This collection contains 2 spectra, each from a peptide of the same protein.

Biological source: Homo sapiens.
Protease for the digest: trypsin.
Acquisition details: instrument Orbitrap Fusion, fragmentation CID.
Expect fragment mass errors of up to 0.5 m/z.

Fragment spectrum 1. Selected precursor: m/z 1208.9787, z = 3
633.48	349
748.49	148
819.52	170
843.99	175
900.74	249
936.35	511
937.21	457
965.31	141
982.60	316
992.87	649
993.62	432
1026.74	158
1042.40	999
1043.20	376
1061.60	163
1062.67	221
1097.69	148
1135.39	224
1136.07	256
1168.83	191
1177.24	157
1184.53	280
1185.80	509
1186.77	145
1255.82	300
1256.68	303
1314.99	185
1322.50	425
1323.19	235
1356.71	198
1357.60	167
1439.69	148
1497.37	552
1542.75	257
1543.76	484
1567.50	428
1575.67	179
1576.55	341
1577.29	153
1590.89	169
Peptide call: (+229.16)-TMELK(+229.16)PLNVSNNALVWTASDYADGEAK(+229.16) (very strong)
Fragment matches:
* 1042.40 = b15 2+
* 992.87 = b14 2+
* 936.35 = b13 2+
* 1185.80 = b17 2+
* 1322.50 = b20 2+
* 633.48 = y4
* 982.60 = y7
* 1255.82 = y10
* 1184.53 = y9
* 1542.75 = y12
* 900.74 = b12 2+
* 1135.39 = b16 2+
* 1356.71 = y11
* 1168.83 = y20-H2O 2+
* 819.52 = y6
* 1357.60 = y11 13C
* 1061.60 = b5
* 1097.69 = y8
* 1439.69 = b22 2+
* 748.49 = y5

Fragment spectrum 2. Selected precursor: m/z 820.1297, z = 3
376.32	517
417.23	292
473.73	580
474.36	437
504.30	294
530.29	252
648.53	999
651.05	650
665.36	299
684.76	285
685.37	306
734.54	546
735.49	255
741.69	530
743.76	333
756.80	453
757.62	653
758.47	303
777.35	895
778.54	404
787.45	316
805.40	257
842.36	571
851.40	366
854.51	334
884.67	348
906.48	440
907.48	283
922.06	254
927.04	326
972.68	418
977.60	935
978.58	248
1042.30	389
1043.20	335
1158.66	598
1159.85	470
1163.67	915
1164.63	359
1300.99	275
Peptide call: (+229.16)-HGLQPALLVHWAEC(+57.02)LQK(+229.16) (very strong)
Fragment matches:
* 648.53 = b10 2+
* 977.60 = y6
* 1163.67 = y7
* 777.35 = y4 or b12 2+
* 651.05 = y8 2+
* 1158.66 = b9
* 473.73 = b7 2+
* 741.69 = b11 2+
* 376.32 = y1
* 1159.85 = b9 13C
* 756.80 = y10 2+
* 906.48 = y5
* 1042.30 = b16 2+
* 1164.63 = y7 13C
* 665.36 = b4
* 504.30 = y2
* 417.23 = b6 2+
* 907.48 = y5 13C
* 805.40 = a6 or y11-NH3 2+
* 530.29 = b8 2+
* 978.58 = y6 13C

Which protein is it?
E3 SUMO-protein ligase RanBP2 (RANBP2, P49792).